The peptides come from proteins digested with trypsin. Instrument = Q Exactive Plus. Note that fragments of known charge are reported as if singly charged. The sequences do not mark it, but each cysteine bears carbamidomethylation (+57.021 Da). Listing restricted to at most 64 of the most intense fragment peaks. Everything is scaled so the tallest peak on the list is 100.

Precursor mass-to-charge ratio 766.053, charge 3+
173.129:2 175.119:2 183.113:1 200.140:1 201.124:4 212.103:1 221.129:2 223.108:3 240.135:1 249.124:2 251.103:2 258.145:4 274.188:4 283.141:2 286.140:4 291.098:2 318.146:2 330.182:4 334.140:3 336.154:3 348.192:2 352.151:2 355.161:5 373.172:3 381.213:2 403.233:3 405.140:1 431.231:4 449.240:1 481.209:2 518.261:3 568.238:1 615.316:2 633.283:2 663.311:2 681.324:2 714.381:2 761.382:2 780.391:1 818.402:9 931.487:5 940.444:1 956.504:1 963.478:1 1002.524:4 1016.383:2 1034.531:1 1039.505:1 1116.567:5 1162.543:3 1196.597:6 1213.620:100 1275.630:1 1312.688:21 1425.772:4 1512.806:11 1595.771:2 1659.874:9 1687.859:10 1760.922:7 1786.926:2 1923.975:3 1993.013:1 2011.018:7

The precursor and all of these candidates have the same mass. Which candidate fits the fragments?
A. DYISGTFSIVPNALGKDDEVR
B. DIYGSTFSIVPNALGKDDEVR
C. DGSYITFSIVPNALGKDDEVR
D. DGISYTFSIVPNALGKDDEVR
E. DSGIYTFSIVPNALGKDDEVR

Candidate D.

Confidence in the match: 99%
Marked peaks: y11 at 1213.620, y12 at 1312.688, y14 at 1512.806, y15 at 1659.874, y7 at 818.402, y16 at 1760.922, y18 at 2011.018, y11-NH3 at 1196.597, y8 at 931.487, y10 at 1116.567, b4-H2O at 355.161, y2 at 274.188, y13 at 1425.772, b3 at 286.140, internal-FSI-H2O at 330.182, y9 at 1002.524, internal-IS at 201.124, a3 at 258.145, y3 at 403.233, b4 at 373.172, y4 at 518.261, internal-SY-CO at 223.108, internal-TFS at 336.154, y17 at 1923.975, internal-SYT-H2O at 334.140, internal-TFS-H2O at 318.146, internal-SY at 251.103, internal-PNA at 283.141, internal-SYT at 352.151, y1 at 175.119, internal-FSI at 348.192, y5 at 633.283, y6 at 761.382, internal-TF-CO at 221.129, internal-IS-CO at 173.129, internal-TF at 249.124, internal-TFSI at 449.240, y18-H2O at 1993.013, internal-IS-H2O at 183.113, internal-PN at 212.103